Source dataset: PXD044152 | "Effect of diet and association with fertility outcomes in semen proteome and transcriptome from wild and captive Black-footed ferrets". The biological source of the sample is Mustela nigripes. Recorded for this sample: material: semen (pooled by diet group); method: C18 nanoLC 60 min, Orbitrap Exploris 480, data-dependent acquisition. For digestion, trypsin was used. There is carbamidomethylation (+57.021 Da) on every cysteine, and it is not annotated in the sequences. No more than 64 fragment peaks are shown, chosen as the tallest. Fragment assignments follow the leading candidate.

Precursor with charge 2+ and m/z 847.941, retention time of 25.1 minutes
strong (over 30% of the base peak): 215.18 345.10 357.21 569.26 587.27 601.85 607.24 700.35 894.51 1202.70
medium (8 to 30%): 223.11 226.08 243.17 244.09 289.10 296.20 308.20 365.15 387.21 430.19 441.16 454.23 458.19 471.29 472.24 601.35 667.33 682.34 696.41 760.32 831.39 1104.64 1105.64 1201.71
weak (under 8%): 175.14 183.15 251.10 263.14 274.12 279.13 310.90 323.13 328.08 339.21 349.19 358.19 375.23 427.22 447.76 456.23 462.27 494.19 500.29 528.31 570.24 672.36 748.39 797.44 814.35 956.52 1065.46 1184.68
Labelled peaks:
y3-NH3	357.21
y9	894.51
y12 2+	601.35
y7	696.41
a2	223.11
y11	1104.64
internal-PPL	308.20
b3	365.15
y4	471.29
y5	528.31
b2	251.10
b4	494.19
y9 2+	447.76
y12-NH3	1184.68
Assignment: SYNEPPLPTPAGPQVK
Reliability: 0.99
Modified residues: none | Monoisotopic mass: 1693.8675 Da | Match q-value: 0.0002 | Protein: Sperm head and tail associated protein-like (LOC106003490, A0A8U0T948)